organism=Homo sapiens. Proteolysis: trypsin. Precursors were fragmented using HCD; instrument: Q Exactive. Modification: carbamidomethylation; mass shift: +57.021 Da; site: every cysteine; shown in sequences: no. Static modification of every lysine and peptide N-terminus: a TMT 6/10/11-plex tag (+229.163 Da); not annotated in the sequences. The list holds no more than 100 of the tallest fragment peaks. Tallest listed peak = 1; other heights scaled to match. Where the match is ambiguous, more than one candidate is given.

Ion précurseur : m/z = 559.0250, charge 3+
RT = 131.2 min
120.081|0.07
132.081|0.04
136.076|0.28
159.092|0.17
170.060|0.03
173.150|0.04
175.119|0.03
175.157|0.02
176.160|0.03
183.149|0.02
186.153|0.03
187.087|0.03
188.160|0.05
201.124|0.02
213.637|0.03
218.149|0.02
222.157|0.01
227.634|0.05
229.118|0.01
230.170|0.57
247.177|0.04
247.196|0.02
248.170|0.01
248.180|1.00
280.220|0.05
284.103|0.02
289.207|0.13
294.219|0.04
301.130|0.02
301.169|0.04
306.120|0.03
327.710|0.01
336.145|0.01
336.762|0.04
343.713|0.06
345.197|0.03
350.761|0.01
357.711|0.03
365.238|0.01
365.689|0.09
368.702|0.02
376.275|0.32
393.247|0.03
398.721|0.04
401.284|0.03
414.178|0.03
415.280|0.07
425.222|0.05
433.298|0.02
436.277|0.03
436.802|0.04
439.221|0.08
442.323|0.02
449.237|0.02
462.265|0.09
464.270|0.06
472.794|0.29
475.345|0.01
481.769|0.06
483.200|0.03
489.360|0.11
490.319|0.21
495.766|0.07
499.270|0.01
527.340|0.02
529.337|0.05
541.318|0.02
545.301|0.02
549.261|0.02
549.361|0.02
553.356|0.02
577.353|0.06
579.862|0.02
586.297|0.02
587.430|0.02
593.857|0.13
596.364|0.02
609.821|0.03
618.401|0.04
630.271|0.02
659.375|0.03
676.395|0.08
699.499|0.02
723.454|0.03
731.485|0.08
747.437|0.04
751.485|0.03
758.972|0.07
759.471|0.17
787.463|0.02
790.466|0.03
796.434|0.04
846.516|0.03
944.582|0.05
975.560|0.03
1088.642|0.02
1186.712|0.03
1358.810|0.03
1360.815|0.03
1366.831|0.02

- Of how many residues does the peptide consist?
  Number of residues: 8.

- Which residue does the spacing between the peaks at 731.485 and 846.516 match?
  The difference is 115.031, which corresponds to aspartate (D), residue mass 115.027.

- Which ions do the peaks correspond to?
  230.17 tag ion
294.22 b1(2+)
350.76 b2(2+)
376.28 y1
415.28 b3(2+)
472.79 b4(2+)
489.36 y2
529.34 b5(2+)
553.36 precursor-17(3+)
587.43 b1
593.86 b6(2+)
618.40 y3
731.49 y4
846.52 y5
944.58 b4
975.56 y6
1088.64 y7
1186.71 b6

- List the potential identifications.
  KLEDLELK 99%

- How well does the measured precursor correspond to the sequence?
  Calculated m/z: 559.0251; error: -0.3 ppm.

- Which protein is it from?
  Serine/threonine-protein phosphatase 2A 56 kDa regulatory subunit epsilon isoform (PPP2R5E, Q16537), residues 449 to 456.

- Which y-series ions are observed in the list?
  y1, y2, y3, y4, y5, y6 and y7.

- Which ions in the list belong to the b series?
  b1, b2, b3, b4, b5 and b6.